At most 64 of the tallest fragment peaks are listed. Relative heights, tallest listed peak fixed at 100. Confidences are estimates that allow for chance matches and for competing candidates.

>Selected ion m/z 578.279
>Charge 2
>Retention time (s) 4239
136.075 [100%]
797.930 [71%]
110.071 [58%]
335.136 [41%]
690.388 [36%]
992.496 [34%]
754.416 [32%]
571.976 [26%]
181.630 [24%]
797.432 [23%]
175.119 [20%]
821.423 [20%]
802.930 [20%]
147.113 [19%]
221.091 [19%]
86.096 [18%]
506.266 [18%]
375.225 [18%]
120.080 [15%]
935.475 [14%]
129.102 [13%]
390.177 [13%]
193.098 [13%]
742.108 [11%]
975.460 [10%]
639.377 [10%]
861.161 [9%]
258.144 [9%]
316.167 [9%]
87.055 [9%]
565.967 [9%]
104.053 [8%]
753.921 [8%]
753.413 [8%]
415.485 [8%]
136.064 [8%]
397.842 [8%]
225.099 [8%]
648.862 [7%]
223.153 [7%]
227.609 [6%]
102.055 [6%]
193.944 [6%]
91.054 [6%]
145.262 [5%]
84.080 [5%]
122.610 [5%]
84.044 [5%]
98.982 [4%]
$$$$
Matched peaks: {"84.044": "imm. E-18", "84.080": "imm. K-17", "86.096": "imm. L/I", "87.055": "imm. N", "102.055": "imm. E", "104.053": "imm. M", "129.102": "y_1-18", "136.075": "imm. Y", "147.113": "y_1", "193.098": "a_2", "221.091": "b_2", "258.144": "y_2-18", "335.136": "b_3", "375.225": "y_3", "506.266": "y_4", "690.388": "y_6", "821.423": "y_7", "935.475": "y_8", "975.460": "y_9-17", "992.496": "y_9"}
Leading candidate: YGNMLAMVEK
Posterior probability: 99%
PTMs: none
Explained intensity: 48%
Bonds covered: 7 of 9
Order not fixed by the main ion series: L5-A6, V8-E9

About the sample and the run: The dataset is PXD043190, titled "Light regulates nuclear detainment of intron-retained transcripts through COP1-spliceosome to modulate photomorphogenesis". Organism(s): Arabidopsis thaliana. Experimental condition: genotype: DCS3 overexpression (HA tag); treatment: immunoprecipitation bait DCS3 (HA tag). Proteins were cut into peptides with trypsin. Tandem mass spectra were obtained on Orbitrap Fusion by means of HCD fragmentation.